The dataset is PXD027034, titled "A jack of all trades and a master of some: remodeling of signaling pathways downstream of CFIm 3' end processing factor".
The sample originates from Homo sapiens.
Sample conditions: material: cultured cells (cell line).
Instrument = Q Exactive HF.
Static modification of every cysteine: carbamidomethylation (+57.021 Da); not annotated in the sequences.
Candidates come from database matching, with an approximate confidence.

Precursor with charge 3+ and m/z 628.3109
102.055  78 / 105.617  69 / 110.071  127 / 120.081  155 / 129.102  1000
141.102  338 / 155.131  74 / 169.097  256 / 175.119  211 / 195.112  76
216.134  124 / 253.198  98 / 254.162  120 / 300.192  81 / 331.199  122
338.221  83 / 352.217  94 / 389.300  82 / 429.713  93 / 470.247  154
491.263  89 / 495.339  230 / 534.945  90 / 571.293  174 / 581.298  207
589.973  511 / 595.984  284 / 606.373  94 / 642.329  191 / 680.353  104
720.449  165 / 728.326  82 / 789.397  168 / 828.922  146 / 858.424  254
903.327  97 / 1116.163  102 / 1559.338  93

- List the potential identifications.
  KSVLADQGKS(ph)FATASHR
Match confidence: confident

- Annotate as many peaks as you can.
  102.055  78 [unassigned] / 105.617  69 [unassigned] / 110.071  127 [imm H] / 120.081  155 [imm F] / 129.102  1000 [unassigned]
141.102  338 [unassigned] / 155.131  74 [unassigned] / 169.097  256 [unassigned] / 175.119  211 [y1] / 195.112  76 [unassigned]
216.134  124 [b2] / 253.198  98 [unassigned] / 254.162  120 [unassigned] / 300.192  81 [internal-SVL] / 331.199  122 [unassigned]
338.221  83 [unassigned] / 352.217  94 [unassigned] / 389.300  82 [unassigned] / 429.713  93 [y8-H3PO4²⁺] / 470.247  154 [y4]
491.263  89 [unassigned] / 495.339  230 [unassigned] / 534.945  90 [unassigned] / 571.293  174 [y5] / 581.298  207 [unassigned]
589.973  511 [unassigned] / 595.984  284 [unassigned] / 606.373  94 [unassigned] / 642.329  191 [y6] / 680.353  104 [unassigned]
720.449  165 [unassigned] / 728.326  82 [y13²⁺] / 789.397  168 [y7] / 828.922  146 [y16-H3PO4²⁺] / 858.424  254 [y8-H3PO4]
903.327  97 [unassigned] / 1116.163  102 [unassigned] / 1559.338  93 [unassigned]

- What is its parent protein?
  Bcl-2-associated transcription factor 1 (BCLAF1, Q9NYF8), residues 413 to 429.

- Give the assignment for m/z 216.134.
  The signal at m/z 216.134 is annotated b2: the first 2 residues (KS), charge 1+.

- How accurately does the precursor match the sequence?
  That is an error of +0.6 ppm, since the calculated m/z is 628.3106.